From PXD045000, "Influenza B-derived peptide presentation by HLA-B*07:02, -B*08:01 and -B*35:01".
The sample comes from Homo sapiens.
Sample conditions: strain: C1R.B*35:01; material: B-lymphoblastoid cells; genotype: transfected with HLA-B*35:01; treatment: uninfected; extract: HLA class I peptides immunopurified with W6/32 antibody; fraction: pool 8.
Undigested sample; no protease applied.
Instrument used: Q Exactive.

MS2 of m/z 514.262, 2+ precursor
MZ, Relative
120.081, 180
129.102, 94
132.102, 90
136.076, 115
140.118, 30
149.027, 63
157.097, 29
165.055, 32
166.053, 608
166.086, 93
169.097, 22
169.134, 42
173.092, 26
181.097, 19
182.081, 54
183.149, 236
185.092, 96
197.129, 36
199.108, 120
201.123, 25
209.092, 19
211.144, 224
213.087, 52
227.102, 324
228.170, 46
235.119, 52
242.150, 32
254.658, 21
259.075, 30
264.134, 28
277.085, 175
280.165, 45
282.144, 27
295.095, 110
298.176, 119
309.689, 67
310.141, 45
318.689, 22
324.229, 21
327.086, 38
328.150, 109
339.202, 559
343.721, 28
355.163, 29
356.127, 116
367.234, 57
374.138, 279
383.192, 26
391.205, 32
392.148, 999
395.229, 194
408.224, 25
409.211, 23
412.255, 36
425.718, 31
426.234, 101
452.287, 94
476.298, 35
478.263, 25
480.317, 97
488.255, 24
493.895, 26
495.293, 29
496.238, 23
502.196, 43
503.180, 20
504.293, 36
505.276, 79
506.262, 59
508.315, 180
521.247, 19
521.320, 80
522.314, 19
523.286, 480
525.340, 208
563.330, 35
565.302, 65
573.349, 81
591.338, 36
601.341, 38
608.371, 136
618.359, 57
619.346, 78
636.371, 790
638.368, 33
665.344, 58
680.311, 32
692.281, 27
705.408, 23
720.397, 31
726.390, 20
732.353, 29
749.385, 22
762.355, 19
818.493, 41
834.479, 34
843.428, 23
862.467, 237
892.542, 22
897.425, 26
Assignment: IPSPLQPEM[+15.9949] - almost certain, 98%
PTMs: oxidation on M9
Monoisotopic mass: 1026.5056 Da
Cleavages seen: 7 of 8
Protein: Protein lin-37 homolog (LIN37, Q96GY3)
Protein positions: 180-188
Species: Homo sapiens
Measured neutral mass: 1026.509 Da
Assignments:
  166.053 y1
  295.095 y2
  392.148 y3
  211.144 b2
  298.176 b3
  395.229 b4
  508.315 b5
  636.371 b6
  862.467 b8
  277.085 y2-H2O
  328.150 y3-CH4SO
  374.138 y3-H2O
  502.196 y4-H2O
  503.180 y4-NH3
  280.165 b3-H2O
  618.359 b6-H2O
  619.346 b6-NH3
  183.149 a2
  367.234 a4
  480.317 a5
  157.097 PS-CO internal
  185.092 PS internal
  199.108 PE-CO internal
  209.092 PE-H2O internal
  227.102 PE internal
  242.150 LQ internal
  264.134 PSP-H2O internal
  282.144 PSP internal
  339.202 PLQ internal
  355.163 QPE internal
  426.234 SPLQ internal
  523.286 PSPLQ internal
  565.302 PLQPE internal